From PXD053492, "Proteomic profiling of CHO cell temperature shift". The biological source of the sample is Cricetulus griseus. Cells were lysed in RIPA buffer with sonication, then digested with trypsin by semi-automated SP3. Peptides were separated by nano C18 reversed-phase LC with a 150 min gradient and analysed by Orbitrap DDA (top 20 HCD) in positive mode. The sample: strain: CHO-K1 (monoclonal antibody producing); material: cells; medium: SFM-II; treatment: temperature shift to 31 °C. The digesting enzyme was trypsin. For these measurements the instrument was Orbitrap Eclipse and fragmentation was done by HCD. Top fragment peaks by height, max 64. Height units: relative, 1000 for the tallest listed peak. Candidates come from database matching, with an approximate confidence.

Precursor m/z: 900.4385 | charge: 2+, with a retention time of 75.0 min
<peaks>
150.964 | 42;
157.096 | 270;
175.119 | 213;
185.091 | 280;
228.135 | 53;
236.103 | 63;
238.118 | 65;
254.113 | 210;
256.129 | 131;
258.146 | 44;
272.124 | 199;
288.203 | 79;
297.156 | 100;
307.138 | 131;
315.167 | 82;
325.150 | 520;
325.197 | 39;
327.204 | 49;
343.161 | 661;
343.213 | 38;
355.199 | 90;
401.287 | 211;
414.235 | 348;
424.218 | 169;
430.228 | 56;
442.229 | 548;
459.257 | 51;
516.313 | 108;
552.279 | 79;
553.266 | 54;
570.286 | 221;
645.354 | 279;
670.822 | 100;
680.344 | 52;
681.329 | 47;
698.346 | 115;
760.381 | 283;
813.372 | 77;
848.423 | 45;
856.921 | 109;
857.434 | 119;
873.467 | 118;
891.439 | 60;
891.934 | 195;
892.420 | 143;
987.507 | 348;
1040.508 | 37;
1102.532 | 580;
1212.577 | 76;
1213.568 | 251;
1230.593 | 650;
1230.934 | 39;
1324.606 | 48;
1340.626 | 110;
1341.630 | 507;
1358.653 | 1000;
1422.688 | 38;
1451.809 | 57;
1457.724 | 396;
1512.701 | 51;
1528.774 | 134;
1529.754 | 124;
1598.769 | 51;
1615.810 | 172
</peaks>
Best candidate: SPSAVQQDNLDEDLIR
Estimated probability: 0.99
Could also be: -
PTMs: none
Formula: C74H122N22O30
Precursor mass error: -4.0 ppm
Share of listed intensity explained: 85%
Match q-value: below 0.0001
Measured neutral mass: 1798.862 Da
Fragment assignments: 1358.65 is y11; 343.16 is b4; 1230.59 is y10; 1102.53 is y9; 442.23 is b5; 325.15 is b4-H2O; 1341.63 is y11-NH3; 1457.72 is y12; 987.51 is y8; 414.24 is a5; 760.38 is y6; 185.09 is b2; 645.35 is y5; 157.10 is a2; 1213.57 is y10-NH3; 570.29 is b6; 175.12 is y1; 401.29 is y3; 254.11 is b3-H2O; 272.12 is b3; 891.93 is parent-NH3 2+; 424.22 is b5-H2O; 256.13 is internal PSA; 873.47 is y7; 698.35 is b7; 856.92 is y15 2+; 516.31 is y4; 670.82 is y11-H2O 2+; 355.20 is internal PSAV; 315.17 is a4; 552.28 is b6-H2O; 288.20 is y2; 813.37 is b8; 1212.58 is y10-H2O; 238.12 is internal PSA-H2O; 891.44 is parent-H2O 2+; 553.27 is b6-NH3; 228.14 is internal VQ; 1598.77 is y14-NH3; 258.15 is internal SAV; 1040.51 is b10